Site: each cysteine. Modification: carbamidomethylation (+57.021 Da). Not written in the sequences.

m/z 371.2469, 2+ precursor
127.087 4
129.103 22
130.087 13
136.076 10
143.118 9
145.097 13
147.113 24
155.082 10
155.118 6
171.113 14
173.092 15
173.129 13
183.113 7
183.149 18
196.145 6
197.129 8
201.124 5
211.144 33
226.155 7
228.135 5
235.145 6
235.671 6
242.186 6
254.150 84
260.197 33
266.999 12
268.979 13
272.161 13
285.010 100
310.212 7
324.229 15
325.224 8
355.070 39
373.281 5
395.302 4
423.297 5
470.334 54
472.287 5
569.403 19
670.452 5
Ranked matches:
#1 ATVPIIK [0.99]
Molecular formula: C35H64N8O9 | Precursor error: -0.5 ppm | Explained intensity: 64% | Bond coverage: 6 of 6 | Residues the ladder does not order: none
Labelled peaks:
127.087 4 ?
129.103 22 y1-H2O
130.087 13 y1-NH3
136.076 10 ?
143.118 9 ?
145.097 13 a2
147.113 24 y1
155.082 10 b2-H2O
155.118 6 ?
171.113 14 ?
173.092 15 b2
173.129 13 int(TV-CO)
183.113 7 int(TV-H2O)
183.149 18 int(PI-CO)
196.145 6 ?
197.129 8 int(VP)
201.124 5 int(TV)
211.144 33 int(PI)
226.155 7 ?
228.135 5 ?
235.145 6 ?
235.671 6 y4^2
242.186 6 y2-H2O
254.150 84 b3-H2O
260.197 33 y2
266.999 12 ?
268.979 13 ?
272.161 13 b3
285.010 100 ?
310.212 7 int(VPI)
324.229 15 int(PII)
325.224 8 ?
355.070 39 ?
373.281 5 y3
395.302 4 ?
423.297 5 int(VPII)
470.334 54 y4
472.287 5 ?
569.403 19 y5
670.452 5 y6

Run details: The biological source of the sample is Homo sapiens. Enzyme: trypsin. The fragmentation method was HCD.